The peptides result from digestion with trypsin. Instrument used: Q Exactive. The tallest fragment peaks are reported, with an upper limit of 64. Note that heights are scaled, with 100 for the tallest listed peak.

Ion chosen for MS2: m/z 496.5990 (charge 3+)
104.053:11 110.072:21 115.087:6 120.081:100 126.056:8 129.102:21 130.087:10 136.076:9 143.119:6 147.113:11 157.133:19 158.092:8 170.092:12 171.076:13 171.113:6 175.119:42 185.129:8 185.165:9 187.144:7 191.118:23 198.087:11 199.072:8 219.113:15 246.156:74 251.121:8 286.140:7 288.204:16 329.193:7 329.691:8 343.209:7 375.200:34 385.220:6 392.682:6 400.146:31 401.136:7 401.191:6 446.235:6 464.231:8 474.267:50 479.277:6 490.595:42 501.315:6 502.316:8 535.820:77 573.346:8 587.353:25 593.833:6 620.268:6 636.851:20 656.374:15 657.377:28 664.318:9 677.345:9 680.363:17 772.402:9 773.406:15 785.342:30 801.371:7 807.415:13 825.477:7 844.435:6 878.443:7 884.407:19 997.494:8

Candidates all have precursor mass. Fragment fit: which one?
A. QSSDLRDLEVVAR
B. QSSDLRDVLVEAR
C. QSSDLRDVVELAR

It's B: QSSDLRDVLVEAR.

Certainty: secure, 99%
Fragment assignments: 175.119 [y1 +R] | 246.156 [y2 +A] | 375.200 [y3 +E] | 474.267 [y4 +V] | 587.353 [y5 +L] | 479.277 [y8++ +RDV] | 535.820 [y9++ +L] | 636.851 [y11++ +SD] | 680.363 [y12++ +S] | 158.092 [y1-NH3] | 198.087 [b2-H2O] | 199.072 [b2-NH3] | 400.146 [b4-H2O] | 401.136 [b4-NH3] | 785.342 [b7-NH3] | 392.682 [b7-H2O++] | 884.407 [b8-NH3] | 997.494 [b9-NH3] | 490.595 [p-H2O+++] | 385.220 [internal-DLR]